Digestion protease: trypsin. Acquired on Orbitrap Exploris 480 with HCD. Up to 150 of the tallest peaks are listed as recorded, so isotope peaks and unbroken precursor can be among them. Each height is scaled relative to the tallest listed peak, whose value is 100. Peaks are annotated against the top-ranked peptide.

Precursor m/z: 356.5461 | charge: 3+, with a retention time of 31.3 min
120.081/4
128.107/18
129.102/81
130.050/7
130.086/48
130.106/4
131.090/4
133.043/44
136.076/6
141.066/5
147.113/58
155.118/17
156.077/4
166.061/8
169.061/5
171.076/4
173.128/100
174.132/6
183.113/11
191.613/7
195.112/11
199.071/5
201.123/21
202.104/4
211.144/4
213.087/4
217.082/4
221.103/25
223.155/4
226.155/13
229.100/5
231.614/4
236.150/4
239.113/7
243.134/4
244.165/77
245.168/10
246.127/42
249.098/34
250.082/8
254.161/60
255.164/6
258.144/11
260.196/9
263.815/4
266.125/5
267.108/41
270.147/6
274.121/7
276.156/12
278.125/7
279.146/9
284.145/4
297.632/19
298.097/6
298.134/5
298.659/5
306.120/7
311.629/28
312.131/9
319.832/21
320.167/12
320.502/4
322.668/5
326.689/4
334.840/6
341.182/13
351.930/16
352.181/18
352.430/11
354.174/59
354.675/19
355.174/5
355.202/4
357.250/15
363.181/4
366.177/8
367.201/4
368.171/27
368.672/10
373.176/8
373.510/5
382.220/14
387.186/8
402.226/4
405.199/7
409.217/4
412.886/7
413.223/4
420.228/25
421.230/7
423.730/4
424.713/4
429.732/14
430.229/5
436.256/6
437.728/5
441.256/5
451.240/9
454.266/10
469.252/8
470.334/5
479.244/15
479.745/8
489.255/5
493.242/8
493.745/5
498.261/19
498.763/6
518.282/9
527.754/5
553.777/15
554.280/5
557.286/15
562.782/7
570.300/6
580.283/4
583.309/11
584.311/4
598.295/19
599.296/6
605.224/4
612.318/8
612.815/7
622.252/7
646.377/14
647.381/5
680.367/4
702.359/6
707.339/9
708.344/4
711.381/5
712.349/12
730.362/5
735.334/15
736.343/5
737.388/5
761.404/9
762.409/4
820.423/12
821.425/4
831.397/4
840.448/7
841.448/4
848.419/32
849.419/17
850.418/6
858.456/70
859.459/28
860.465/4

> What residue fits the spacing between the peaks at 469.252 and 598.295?
Gap of 129.043 observed, consistent with residue mass 129.043 for glutamate (E).

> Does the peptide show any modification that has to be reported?
No.

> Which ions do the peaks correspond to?
y_1 +K at 147.11, y_2 +P at 244.17, y_4 +II at 470.33, b_2 +RP at 254.16, b_3 +Q at 382.22, b_3^2 at 191.61, b_4 +S at 469.25, b_5 +E at 598.30, b_6 +I at 711.38, y_1-18 at 129.10, y_1-17 at 130.09, y_2-18 at 226.16, b_2-18 at 236.15, b_4-18 at 451.24, b_5-18 at 580.28, a_4 at 441.26, a_5 at 570.30, y_1-18 13C at 130.11, y_1-17 13C at 131.09, y_2 13C at 245.17, b_2 13C at 255.16, b_5 13C at 599.30

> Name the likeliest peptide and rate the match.
RPQSEIIPK (almost certain)

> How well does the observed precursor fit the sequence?
Error +2.8 ppm vs. calculated m/z 356.5451.

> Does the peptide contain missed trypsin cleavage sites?
None.